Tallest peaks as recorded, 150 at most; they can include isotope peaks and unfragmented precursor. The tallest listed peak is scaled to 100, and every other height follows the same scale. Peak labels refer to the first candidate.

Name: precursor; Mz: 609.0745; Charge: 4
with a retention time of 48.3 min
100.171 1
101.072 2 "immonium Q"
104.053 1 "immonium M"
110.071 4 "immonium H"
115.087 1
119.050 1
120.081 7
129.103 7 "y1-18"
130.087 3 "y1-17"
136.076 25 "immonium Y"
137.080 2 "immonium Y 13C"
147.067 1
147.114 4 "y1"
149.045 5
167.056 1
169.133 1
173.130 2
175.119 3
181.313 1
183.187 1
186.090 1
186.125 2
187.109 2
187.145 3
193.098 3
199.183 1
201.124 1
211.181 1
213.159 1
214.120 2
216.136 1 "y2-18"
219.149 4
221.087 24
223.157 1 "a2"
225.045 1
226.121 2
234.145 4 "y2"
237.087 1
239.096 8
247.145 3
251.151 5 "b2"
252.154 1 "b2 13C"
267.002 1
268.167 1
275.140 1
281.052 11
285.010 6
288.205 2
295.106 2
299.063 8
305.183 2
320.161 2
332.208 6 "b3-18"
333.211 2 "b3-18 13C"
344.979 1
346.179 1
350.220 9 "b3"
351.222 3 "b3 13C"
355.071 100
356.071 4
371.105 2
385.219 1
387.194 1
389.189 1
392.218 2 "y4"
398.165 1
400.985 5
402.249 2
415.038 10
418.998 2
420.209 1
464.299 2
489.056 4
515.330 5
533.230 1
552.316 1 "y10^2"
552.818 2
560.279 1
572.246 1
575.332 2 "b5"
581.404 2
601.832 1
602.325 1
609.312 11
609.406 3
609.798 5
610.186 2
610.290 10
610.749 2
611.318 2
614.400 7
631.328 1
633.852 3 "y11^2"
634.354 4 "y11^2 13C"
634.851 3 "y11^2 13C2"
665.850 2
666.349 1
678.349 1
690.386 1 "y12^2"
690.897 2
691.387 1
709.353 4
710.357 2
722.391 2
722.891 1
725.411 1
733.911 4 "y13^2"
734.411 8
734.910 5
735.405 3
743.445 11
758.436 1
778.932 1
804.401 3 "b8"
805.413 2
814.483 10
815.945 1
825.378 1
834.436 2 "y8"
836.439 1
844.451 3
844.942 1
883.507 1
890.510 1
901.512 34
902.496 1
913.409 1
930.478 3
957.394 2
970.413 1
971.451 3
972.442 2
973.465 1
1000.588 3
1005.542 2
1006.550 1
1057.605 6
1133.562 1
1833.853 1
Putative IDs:
#1 HLVPQGN[Deamidated]GYSLYIRPTMIGTSK: 75%
Measured neutral mass: 2432.269 Da

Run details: The sample is from Saccharomyces cerevisiae. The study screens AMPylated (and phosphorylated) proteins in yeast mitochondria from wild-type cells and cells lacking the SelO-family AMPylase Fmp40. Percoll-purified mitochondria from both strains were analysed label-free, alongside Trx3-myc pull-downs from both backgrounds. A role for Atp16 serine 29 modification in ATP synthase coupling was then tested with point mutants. The sample: material: mitochondria; genotype: wild type; method: Orbitrap Exploris 480, DDA positive mode. The digestion used trypsin. For these spectra the fragmentation method was HCD.